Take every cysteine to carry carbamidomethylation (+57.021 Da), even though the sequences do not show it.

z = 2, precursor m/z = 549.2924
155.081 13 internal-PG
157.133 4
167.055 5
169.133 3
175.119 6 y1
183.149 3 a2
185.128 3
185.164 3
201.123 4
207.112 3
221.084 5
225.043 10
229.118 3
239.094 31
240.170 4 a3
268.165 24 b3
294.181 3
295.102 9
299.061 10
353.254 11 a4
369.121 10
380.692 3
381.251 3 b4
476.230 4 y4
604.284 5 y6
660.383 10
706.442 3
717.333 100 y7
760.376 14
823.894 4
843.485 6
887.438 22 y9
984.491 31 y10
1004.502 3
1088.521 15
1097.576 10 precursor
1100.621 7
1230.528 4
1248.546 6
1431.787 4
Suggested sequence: IPGLP[Oxidation]GAP[Oxidation]GMR
ID confidence: 0.65
Other contenders: IPGLP[Oxidation]GAPGM[Oxidation]R (confidence 0.05)
The doubt is over which residue is modified.
Neutral mass: 1096.570 Da

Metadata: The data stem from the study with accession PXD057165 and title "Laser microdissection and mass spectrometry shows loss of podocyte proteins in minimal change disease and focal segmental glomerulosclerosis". In terms of species, the sample is from Homo sapiens. Observational proteomic study comparing podocyte proteins in laser-microdissected glomeruli from kidney biopsies of adults with minimal change disease and primary focal segmental glomerulosclerosis against membranous nephropathy (proteinuric control) and time-zero kidney transplant biopsies (nonproteinuric control). Each case was processed and analysed separately by label-free LC-MS/MS. Sample conditions: material: kidney glomeruli (laser-microdissected, FFPE biopsy); clinical group: membranous nephropathy. The peptides come from proteins digested with trypsin. Note that the instrument was Q Exactive.